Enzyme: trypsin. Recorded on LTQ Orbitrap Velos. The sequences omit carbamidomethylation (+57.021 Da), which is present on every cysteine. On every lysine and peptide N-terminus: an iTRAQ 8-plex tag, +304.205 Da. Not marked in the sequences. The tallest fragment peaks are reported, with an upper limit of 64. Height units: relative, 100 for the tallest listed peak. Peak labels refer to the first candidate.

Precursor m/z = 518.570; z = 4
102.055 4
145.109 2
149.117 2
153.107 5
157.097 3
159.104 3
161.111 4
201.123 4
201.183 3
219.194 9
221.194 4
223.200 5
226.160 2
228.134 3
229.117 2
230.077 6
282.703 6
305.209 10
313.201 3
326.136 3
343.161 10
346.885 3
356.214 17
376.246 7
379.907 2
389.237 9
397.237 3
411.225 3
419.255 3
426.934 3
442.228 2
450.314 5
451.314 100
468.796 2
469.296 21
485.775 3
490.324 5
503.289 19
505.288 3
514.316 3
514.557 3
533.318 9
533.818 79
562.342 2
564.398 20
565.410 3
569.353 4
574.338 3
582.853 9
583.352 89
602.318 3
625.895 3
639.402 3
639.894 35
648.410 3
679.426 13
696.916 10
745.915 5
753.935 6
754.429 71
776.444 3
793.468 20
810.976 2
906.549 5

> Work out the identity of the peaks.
{"102.055": "imm(E)", "201.123": "internal EV-28", "226.160": "y1^2", "228.134": "internal LN", "229.117": "internal EV", "230.077": "internal ND", "282.703": "y2^2", "305.209": "whole tag", "343.161": "internal LND", "376.246": "b1", "397.237": "y4^2", "442.228": "internal VLND", "451.314": "y1", "469.296": "b3^2", "505.288": "b2", "533.818": "b4^2", "564.398": "y2", "583.352": "b5^2", "639.894": "b6^2", "679.426": "y3", "696.916": "b7^2", "745.915": "b8-17^2", "754.429": "b8^2", "776.444": "y4-17", "793.468": "y4", "810.976": "b9^2", "906.549": "y5"}

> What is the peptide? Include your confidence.
AEKEVLNDLK - very strong, 99%